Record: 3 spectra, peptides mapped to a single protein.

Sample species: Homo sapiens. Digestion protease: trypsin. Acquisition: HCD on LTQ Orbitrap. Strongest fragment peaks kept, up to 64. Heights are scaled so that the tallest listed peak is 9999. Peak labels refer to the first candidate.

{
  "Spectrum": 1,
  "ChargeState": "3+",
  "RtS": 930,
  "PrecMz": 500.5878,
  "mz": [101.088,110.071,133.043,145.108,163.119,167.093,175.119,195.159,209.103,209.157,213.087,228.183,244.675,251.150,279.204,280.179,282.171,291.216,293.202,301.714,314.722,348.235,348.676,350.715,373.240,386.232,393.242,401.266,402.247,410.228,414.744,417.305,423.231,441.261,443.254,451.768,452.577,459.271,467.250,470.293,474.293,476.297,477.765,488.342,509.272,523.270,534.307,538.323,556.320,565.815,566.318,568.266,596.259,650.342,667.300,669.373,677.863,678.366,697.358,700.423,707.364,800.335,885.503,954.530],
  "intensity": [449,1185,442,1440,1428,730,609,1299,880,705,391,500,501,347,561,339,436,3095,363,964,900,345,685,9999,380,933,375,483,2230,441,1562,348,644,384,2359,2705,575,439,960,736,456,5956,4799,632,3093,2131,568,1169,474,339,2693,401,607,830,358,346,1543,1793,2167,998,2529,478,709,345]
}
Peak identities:
ion	m/z
b4^2	350.715
b7^2	443.254
b8^2	523.270
b6^2	414.744
cleaved tag	145.108
imm(H)	110.071
b4	700.423
b5^2	386.232
b7	885.503
b1^2	209.157
b2	488.342
b2^2	244.675
y8	800.335
imm(C(cam))	133.043
b3^2	293.202
b1	417.305
Candidate: [iTRAQ4plex]-K[iTRAQ4plex]APDAGGC[Carbamidomethyl]LHAD
Chance of being right: 99%

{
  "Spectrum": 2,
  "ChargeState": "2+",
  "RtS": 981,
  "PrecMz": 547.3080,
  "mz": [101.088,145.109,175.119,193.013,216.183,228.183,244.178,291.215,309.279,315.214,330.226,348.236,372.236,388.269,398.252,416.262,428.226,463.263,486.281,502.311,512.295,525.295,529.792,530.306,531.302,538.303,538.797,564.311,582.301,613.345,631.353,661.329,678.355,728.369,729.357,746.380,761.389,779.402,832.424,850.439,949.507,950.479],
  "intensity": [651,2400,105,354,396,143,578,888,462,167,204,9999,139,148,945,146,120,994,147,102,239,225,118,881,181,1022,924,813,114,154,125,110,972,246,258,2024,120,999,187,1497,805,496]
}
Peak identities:
ion	m/z
y2	348.236
cleaved tag	145.109
b6	746.380
y7	850.439
parent-H2O^2	538.303
y6	779.402
y3	463.263
y5	678.355
b3-H2O	398.252
parent-NH3^2	538.797
y1	291.215
b4	530.306
y4	564.311
b1	244.178
a1	216.183
b6-NH3	729.357
b6-H2O	728.369
b4-H2O	512.295
y2-H2O	330.226
y7-H2O	832.424
b2	315.214
b5-H2O	613.345
a3	388.269
b3	416.262
b5	631.353
y6-H2O	761.389
y5-NH3	661.329
a4	502.311
Candidate: [iTRAQ4plex]-VATNTDGK[iTRAQ4plex]
Chance of being right: 99%

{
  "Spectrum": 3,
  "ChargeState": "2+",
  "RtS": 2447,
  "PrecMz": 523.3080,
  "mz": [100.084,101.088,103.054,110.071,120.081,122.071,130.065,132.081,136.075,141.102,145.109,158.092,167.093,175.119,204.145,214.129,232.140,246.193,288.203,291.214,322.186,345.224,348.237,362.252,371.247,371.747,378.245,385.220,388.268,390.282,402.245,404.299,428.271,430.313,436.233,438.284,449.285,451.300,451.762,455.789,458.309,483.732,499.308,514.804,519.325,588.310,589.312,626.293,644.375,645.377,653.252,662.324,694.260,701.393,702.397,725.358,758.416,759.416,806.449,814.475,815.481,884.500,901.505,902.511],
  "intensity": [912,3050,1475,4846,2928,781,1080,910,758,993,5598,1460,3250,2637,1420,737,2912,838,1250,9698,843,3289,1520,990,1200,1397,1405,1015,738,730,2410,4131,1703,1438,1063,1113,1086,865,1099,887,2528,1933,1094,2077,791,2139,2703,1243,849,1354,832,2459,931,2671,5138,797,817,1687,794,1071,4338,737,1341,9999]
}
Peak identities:
ion	m/z
cleaved tag	145.109
b2	345.224
b1	232.140
y5	701.393
y1	175.119
b3	458.309
y3	402.245
y4	588.310
y1-NH3	158.092
a3	430.313
a1	204.145
y2	288.203
y6	814.475
y3-NH3	385.220
b4	644.375
b5	758.416
Candidate: [iTRAQ4plex]-SILE[Carbamidomethyl]NLR
Chance of being right: 90%

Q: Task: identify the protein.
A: Fibrinogen beta chain (FGB, P02675).

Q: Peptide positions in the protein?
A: KAPDAGGCLHAD (88-99), SILENLR (200-206), VATNTDGK (306-313).

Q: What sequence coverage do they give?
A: A total of 27 of 491 residues (5%).